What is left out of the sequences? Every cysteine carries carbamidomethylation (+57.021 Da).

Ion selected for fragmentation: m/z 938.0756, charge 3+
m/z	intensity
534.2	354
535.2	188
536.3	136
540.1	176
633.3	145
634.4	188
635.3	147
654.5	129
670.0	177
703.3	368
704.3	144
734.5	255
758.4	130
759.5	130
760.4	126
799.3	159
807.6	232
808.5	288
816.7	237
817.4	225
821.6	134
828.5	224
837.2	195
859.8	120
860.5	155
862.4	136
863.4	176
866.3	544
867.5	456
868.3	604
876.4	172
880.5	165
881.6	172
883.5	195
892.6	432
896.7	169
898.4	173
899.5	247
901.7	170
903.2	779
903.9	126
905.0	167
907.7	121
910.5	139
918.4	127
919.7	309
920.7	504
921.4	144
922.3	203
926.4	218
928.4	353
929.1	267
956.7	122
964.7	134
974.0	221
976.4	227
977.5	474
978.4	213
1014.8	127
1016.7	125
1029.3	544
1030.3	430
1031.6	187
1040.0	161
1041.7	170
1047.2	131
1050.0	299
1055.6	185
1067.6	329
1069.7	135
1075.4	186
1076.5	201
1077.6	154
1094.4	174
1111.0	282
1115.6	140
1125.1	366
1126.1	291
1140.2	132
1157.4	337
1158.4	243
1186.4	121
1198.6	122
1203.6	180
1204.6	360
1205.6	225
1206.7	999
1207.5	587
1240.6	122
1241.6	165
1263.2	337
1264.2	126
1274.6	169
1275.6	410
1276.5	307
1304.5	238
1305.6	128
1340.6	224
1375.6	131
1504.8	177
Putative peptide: TGEIYDNEGDKSQAFQYYYDSYR 0.99
PTMs: none | Theoretical neutral mass: 2811.1936 Da | Precursor error: +4.0 ppm | Explained intensity: 29% | Cleavages seen: 13 of 22 | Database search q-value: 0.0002
Ion assignments: 540.1 y4 | 703.3 y5 | 866.3 y6 | 1029.3 y7 | 1157.4 y8 | 1304.5 y9 | 1375.6 y10 | 859.8 y13++ | 1067.6 y17++ | 1125.1 y18++ | 1206.7 y19++ | 1263.2 y20++ | 922.3 b8 | 1094.4 b10 | 828.5 b15++ | 892.6 b16++ | 974.0 b17++ | 1055.6 b18++ | 704.3 y5 isotope | 1030.3 y7 isotope | 1158.4 y8 isotope | 1305.6 y9 isotope

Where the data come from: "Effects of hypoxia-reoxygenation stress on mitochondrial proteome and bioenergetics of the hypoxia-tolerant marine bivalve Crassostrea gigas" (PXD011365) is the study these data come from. In terms of species, the sample is from Magallana gigas. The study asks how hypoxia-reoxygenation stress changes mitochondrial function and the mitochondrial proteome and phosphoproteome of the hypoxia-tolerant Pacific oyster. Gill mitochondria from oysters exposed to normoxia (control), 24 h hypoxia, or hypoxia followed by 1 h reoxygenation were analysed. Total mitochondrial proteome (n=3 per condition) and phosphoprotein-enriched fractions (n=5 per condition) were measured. Sample details: material: gill mitochondria; extract: phosphoprotein-enriched mitochondrial proteins. Proteolysis was carried out with trypsin. MS2 resolution: low (0.5 m/z tolerance).